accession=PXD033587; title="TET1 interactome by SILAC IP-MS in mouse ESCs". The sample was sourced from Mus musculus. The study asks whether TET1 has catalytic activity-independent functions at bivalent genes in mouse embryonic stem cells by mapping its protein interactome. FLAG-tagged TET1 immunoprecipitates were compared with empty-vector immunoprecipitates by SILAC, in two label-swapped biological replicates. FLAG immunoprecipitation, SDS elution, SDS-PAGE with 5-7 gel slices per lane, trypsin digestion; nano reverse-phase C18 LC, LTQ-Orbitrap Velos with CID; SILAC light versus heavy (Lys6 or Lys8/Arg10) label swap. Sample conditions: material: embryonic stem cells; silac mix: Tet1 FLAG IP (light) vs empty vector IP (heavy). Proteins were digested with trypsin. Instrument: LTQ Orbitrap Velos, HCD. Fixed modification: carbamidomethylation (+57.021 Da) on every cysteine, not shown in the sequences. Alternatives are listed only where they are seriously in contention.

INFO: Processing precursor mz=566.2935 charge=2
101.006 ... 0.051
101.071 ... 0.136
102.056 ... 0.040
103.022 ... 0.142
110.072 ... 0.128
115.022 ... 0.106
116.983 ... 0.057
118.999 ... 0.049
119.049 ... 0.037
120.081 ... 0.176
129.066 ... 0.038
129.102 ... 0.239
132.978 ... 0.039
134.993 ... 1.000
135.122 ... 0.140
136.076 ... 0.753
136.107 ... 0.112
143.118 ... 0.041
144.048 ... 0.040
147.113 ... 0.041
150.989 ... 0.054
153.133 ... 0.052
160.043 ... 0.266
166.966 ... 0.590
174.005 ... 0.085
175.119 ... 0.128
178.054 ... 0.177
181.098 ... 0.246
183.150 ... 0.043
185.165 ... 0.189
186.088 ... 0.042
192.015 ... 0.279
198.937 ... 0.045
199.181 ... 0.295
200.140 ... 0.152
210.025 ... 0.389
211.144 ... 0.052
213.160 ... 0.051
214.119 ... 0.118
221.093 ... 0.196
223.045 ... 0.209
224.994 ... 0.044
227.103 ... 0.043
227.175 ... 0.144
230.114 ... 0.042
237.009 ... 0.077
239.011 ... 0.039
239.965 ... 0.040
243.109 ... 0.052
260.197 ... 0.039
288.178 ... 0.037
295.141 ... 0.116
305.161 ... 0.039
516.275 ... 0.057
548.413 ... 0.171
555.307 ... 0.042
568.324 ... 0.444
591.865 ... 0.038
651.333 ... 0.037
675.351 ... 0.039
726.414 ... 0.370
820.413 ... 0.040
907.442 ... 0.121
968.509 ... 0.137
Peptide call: YGGQPLFSEK[Label:13C(6)] [0.70]; or anything else [0.30]
Fragment annotation:
153.13,y1
516.28,y4
726.41,y6
968.51,y9
221.09,b2
135.12,y1-H2O
136.11,y1-NH3
243.11,GGQ internal
101.07,imm. Q
102.06,imm. E
120.08,imm. F
136.08,imm. Y